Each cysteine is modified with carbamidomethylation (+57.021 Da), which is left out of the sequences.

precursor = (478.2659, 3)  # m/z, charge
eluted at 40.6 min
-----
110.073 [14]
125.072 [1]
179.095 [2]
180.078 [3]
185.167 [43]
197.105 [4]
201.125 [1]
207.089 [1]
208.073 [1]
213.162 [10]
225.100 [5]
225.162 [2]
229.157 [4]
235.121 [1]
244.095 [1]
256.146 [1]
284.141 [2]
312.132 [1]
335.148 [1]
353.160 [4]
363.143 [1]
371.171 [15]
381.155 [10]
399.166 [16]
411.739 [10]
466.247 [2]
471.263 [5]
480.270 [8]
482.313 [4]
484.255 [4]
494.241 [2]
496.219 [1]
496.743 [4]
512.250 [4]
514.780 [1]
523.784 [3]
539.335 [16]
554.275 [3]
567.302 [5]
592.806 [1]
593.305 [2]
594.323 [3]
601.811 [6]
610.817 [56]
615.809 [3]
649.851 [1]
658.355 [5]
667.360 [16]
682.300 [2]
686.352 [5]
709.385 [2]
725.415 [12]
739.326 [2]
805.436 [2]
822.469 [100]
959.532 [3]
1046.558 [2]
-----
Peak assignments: {"y2": 229.157, "y4": 482.313, "y5": 539.335, "y6": 725.415, "y7": 822.469, "y7++": 411.739, "y8": 959.532, "y8++": 480.270, "y9": 1046.558, "y9++": 523.784, "y10++": 567.302, "y11++": 610.817, "y12++": 667.360, "b2": 213.162, "y7-NH3": 805.436, "y9-H2O++": 514.780, "y11-H2O++": 601.811, "y12-H2O++": 658.355, "b6-H2O": 593.305, "a2": 185.167, "internal SH-CO": 197.105, "internal LS": 201.125, "internal SH-H2O": 207.089, "internal SH": 225.100, "internal HP": 235.121, "internal PW-CO": 256.146, "internal PW": 284.141, "internal SSH": 312.132, "internal SSSH": 399.166, "internal PWGPR": 594.323, "imm. H": 110.073}
Peptide call: VLSSSHPWGPRPL (0.99)
Mass error: +9.5 ppm
Protein's organism: Homo sapiens
Precursor neutral mass: 1431.776 Da
Residues whose order the peaks leave open: P10-R11, P12-L13

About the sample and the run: Organism of origin: Homo sapiens. Fragmentation type: HCD.